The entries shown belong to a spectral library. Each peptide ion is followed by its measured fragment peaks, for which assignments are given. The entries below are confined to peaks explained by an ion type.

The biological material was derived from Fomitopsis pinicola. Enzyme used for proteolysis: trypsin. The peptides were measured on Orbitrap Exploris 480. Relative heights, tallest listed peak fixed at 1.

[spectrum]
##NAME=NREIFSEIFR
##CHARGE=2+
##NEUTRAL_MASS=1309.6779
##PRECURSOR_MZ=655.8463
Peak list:
120.081 / 0.423 "imm F"
175.120 / 0.719 "y1"
254.125 / 0.423 "b2-NH3"
305.165 / 0.259 "y2-NH3"
435.273 / 0.490 "y3"
647.332 / 1.000 "precursor-NH3++"
798.421 / 0.366 "y6"
876.417 / 0.728 "b7"
911.498 / 0.471 "y7"
989.509 / 0.269 "b8"
1040.539 / 0.335 "y8"
Est. probability: 99%

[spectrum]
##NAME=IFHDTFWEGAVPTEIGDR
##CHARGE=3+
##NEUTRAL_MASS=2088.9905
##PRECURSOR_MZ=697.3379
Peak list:
120.081 / 0.125 "imm F"
159.092 / 0.234 "imm W"
171.113 / 0.047 "internal AV"
175.119 / 0.168 "y1"
187.069 / 0.025 "internal EG"
199.108 / 0.029 "internal PT"
233.164 / 0.026 "a2"
328.149 / 0.034 "internal PTE"
347.167 / 0.038 "y3"
394.200 / 0.293 "y7++"
398.217 / 0.034 "b3"
460.248 / 0.105 "y4"
513.243 / 0.031 "b4"
538.749 / 0.049 "b8++"
567.256 / 0.040 "b9++"
589.292 / 0.104 "y5"
614.293 / 0.055 "b5"
690.342 / 0.147 "y6"
743.361 / 0.041 "b6-H2O"
761.359 / 0.126 "b6"
769.377 / 0.073 "y7-H2O"
770.370 / 0.051 "y7-NH3"
787.393 / 1.000 "y7"
886.464 / 0.060 "y8"
947.436 / 0.086 "b7"
1014.517 / 0.067 "y10"
1076.488 / 0.074 "b8"
1133.513 / 0.089 "b9"
1204.548 / 0.149 "b10"
Est. probability: 99%